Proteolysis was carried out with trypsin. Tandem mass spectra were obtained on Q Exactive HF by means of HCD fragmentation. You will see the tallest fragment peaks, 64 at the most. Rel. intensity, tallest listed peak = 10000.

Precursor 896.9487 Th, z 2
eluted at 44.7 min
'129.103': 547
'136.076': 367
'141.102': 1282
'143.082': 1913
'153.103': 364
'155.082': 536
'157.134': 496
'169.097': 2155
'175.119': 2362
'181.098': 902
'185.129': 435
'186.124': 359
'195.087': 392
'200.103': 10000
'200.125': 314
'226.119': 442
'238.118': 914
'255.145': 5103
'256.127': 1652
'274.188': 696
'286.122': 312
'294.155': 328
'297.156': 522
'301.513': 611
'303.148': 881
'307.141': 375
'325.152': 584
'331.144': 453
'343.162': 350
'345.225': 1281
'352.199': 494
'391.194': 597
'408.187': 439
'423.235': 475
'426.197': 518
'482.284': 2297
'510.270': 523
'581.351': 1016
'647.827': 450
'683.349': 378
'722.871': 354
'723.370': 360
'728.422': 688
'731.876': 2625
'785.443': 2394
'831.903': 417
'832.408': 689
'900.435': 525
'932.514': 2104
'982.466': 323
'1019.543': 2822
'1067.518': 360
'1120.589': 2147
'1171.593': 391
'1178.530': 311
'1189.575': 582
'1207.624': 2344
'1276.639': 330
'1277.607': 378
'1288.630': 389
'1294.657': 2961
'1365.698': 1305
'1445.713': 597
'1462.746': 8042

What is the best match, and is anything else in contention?
AAGMPASSTSFGFVHAVR (almost certain)

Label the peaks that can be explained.
mz,ion
175.119,y1
274.188,y2
345.225,y3
482.284,y4
581.351,y5
728.422,y6
785.443,y7
932.514,y8
1019.543,y9
510.270,y9(2+)
1120.589,y10
1207.624,y11
1294.657,y12
647.827,y12(2+)
1365.698,y13
683.349,y13(2+)
1462.746,y14
731.876,y14(2+)
143.082,b2
200.103,b3
331.144,b4
1276.639,y12-H2O
1445.713,y14-NH3
722.871,y14-H2O(2+)
723.370,y14-NH3(2+)
303.148,a4
141.102,internal PA-CO
169.097,internal PA
286.122,internal GMP
343.162,internal PASS

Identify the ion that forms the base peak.
m/z: 200.103 | Ion: b3 | Description: the first 3 residues (AAG), charge 1+

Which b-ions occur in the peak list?
b2, b3 and b4.

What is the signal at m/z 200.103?
What appears at m/z 200.103 is b3, namely the first 3 residues (AAG), charge 1+.